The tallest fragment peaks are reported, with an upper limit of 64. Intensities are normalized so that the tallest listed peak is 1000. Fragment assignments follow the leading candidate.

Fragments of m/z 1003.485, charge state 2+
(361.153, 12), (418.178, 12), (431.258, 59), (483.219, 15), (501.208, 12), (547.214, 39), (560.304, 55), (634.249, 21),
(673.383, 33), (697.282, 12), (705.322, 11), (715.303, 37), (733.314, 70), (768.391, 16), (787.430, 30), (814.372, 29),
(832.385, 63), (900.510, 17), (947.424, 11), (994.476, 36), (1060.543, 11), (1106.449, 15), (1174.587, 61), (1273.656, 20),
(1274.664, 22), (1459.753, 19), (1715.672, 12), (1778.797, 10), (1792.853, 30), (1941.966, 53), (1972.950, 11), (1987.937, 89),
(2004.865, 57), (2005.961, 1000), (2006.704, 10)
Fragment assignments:
- 361.153: b4
- 418.178: b5
- 431.258: y4
- 483.219: b6-CH4SO
- 547.214: b6
- 560.304: y5
- 634.249: b7
- 673.383: y6
- 705.322: a8
- 715.303: b8-H2O
- 733.314: b8
- 768.391: b9-CH4SO
- 787.430: y7
- 814.372: b9-H2O
- 832.385: b9
- 900.510: y8
- 994.476: precursor-H2O++
- 1060.543: y9
- 1106.449: b11
- 1174.587: y10
- 1273.656: y11
- 1274.664: y11 isotope
- 1459.753: y13
- 1792.853: y16
- 2005.961: precursor
Candidate sequences:
#1 GGVM(+15.99)GESVVNC(+57.02)LNLEGINK, very high, 99%
PTMs: oxidation on M4 and carbamidomethylation on C11
Backbone bonds with an ion: 13 of 18
Measured neutral mass: 2004.955 Da
Residues whose order the peaks leave open: G1-V3, G16-K19

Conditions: The protein sample was treated with trypsin for digestion. Acquisition instrument: timsTOF Pro.